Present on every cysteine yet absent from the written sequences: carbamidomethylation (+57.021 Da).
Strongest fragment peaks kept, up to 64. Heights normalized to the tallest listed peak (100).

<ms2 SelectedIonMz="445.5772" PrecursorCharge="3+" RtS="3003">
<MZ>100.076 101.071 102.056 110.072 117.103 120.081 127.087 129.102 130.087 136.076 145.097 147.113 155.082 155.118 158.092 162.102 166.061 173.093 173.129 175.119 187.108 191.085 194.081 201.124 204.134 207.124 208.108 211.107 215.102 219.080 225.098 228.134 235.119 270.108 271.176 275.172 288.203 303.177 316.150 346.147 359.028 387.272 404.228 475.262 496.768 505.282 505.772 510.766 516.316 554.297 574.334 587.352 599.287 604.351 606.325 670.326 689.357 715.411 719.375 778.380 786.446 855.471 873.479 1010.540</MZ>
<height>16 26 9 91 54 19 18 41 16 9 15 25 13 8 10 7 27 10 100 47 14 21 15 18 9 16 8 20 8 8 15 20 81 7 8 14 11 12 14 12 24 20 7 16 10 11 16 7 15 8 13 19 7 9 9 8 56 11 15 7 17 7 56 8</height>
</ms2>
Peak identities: 175.119 = y1 +R; 288.203 = y2 +L; 387.272 = y3 +V; 516.316 = y4 +E; 587.352 = y5 +A; 715.411 = y6 +Q; 786.446 = y7 +A; 873.479 = y8 +S; 1010.540 = y9 +H; 505.772 = y9(2+); 554.297 = y10(2+) +P; 228.134 = b2 +VQ; 158.092 = y1-NH3; 271.176 = y2-NH3; 855.471 = y8-H2O; 496.768 = y9-H2O(2+); 211.107 = b2-NH3; 101.071 = Imm-Q; 102.056 = Imm-E; 110.072 = Imm-H
Match: VQPHSAQAEVLR 0.99
Modified residues: none
Calculated monoisotopic mass: 1333.7102 Da
Intensity explained: 34%

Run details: The sample was taken from Bordetella bronchiseptica. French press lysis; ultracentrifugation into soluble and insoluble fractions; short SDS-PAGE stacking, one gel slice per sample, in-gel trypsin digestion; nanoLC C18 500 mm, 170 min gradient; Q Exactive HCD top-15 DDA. Sample conditions: material: cells; medium: Stainer-Scholte medium. The digesting enzyme was trypsin. Data acquired on Q Exactive.